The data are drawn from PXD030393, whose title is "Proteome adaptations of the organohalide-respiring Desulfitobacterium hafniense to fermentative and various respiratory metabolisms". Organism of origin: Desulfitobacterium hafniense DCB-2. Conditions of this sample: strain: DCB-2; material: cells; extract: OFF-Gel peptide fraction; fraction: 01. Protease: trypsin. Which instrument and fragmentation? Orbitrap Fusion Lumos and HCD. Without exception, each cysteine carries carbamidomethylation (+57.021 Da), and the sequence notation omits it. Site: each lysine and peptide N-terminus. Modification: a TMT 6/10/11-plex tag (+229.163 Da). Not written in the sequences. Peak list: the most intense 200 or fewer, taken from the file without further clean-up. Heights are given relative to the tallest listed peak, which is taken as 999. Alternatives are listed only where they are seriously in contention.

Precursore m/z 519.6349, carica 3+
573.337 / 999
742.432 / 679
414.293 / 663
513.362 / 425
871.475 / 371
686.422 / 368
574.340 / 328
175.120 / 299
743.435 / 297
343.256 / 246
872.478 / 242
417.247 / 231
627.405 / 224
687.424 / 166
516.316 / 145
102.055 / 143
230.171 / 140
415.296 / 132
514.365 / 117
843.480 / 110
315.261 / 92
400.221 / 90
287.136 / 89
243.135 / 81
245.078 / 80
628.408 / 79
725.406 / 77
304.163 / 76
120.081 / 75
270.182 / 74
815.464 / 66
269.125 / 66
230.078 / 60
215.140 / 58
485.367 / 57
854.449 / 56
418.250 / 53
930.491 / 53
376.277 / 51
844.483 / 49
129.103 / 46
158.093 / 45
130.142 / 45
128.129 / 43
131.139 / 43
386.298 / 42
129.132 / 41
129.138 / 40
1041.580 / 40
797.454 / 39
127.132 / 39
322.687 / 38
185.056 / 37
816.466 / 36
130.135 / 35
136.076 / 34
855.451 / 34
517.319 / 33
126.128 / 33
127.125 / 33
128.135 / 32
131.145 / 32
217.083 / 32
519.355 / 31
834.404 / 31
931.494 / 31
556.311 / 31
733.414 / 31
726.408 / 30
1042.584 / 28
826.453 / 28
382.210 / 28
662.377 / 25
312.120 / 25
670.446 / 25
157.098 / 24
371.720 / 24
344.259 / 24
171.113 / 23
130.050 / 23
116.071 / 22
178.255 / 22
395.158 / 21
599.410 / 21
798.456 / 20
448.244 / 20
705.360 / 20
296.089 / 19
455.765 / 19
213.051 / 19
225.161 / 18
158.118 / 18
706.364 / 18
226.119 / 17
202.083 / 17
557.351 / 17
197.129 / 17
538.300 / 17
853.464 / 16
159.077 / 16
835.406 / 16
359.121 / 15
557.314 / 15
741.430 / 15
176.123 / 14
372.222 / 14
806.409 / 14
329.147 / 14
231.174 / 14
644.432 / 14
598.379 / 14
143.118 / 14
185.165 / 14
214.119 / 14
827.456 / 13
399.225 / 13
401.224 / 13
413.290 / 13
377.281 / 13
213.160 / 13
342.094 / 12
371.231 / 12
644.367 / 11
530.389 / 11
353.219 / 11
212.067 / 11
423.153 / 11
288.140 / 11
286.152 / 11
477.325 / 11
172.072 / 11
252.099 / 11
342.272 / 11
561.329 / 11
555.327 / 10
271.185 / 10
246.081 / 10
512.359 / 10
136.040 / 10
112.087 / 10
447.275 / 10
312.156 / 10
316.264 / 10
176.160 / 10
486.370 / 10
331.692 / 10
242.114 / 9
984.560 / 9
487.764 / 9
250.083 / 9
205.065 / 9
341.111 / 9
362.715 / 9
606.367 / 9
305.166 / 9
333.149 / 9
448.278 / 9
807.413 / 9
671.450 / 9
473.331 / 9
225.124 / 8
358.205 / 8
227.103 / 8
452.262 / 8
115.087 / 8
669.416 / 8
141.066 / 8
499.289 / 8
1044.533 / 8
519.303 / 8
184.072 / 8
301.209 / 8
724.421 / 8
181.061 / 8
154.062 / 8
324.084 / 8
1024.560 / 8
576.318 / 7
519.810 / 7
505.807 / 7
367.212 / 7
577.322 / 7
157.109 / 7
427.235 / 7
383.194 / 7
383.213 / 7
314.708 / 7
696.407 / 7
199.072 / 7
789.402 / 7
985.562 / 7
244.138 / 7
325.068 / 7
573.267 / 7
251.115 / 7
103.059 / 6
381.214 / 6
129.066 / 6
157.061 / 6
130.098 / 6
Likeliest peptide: IAVNDELGVLER (almost certain)
Theoretical neutral mass: 1555.8773 Da; Precursor error: +3.6 ppm; Intensity explained: 85%; Bond coverage: 11 of 11; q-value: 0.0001
Peak assignments:
175.120  y1
304.163  y2
417.247  y3
516.316  y4
573.337  y5
686.422  y6
815.464  y7
930.491  y8
1044.533  y9
343.256  b1
414.293  b2
513.362  b3
627.405  b4
742.432  b5
871.475  b6
984.560  b7
1041.580  b8
157.109  y1-18
158.093  y1-17
286.152  y2-18
287.136  y2-17
400.221  y3-17
499.289  y4-17
555.327  y5-18
556.311  y5-17
797.454  y7-18
724.421  b5-18
725.406  b5-17
853.464  b6-18
854.449  b6-17
1024.560  b8-17
315.261  a1
386.298  a2
485.367  a3
599.410  a4
843.480  a6
129.103  int(GV-28)
143.118  int(AV-28)
157.098  int(GV)
171.113  int(AV)
185.165  int(VL-28)
202.083  int(ND-28)
213.160  int(VL)
214.119  int(VN)
215.140  int(EL-28)
217.083  int(DE-28)
225.124  int(EL-18)
230.078  int(ND)
243.135  int(EL)
245.078  int(DE)
270.182  int(LGV)
329.147  int(VND)
341.111  int(NDE-18)
359.121  int(NDE)
399.225  int(ELGV)
102.055  imm. E
112.087  imm. R-17
230.171  intact tag
126.128  reporter
127.125  reporter
127.132  reporter
128.129  reporter
128.135  reporter
129.132  reporter
129.138  reporter
130.135  reporter
130.142  reporter
131.139  reporter
131.145  reporter
103.059  imm. E iso1
176.123  y1 iso1
231.174  intact tag iso1
244.138  int(EL) iso1
246.081  int(DE) iso1
271.185  int(LGV) iso1
288.140  y2-17 iso1
305.166  y2 iso1
316.264  a1 iso1
344.259  b1 iso1
401.224  y3-17 iso1
415.296  b2 iso1
418.250  y3 iso1
486.370  a3 iso1
514.365  b3 iso1
517.319  y4 iso1
557.314  y5-17 iso1
574.340  y5 iso1
628.408  b4 iso1
687.424  y6 iso1
726.408  b5-17 iso1
743.435  b5 iso1
798.456  y7-18 iso1
816.466  y7 iso1
844.483  a6 iso1
855.451  b6-17 iso1
872.478  b6 iso1
931.494  y8 iso1
985.562  b7 iso1
1042.584  b8 iso1